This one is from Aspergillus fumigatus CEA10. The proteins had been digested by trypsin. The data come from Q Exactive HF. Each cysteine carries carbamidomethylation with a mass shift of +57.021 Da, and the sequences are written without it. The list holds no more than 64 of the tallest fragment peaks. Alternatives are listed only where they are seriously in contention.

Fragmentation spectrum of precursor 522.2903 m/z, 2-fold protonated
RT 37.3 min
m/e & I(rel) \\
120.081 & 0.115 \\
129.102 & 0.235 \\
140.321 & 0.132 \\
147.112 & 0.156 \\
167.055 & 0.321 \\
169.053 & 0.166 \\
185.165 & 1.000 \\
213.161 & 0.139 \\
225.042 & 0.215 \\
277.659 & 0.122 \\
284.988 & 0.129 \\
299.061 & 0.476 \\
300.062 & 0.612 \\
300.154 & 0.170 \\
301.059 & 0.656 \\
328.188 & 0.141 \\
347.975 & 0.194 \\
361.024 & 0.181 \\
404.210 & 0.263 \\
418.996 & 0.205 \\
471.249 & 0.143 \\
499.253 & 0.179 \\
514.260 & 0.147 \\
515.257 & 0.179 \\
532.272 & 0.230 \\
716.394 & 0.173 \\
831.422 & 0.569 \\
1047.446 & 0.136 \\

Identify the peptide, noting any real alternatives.
VIDALQAADK (99%)

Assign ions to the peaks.
129.102 → y1-H2O
147.112 → y1
185.165 → a2
213.161 → b2
300.154 → int(IDA)
328.188 → b3
404.210 → y4
514.260 → y5-H2O
532.272 → y5
716.394 → y7
831.422 → y8

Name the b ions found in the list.
b2 and b3.

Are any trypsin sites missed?
No, none.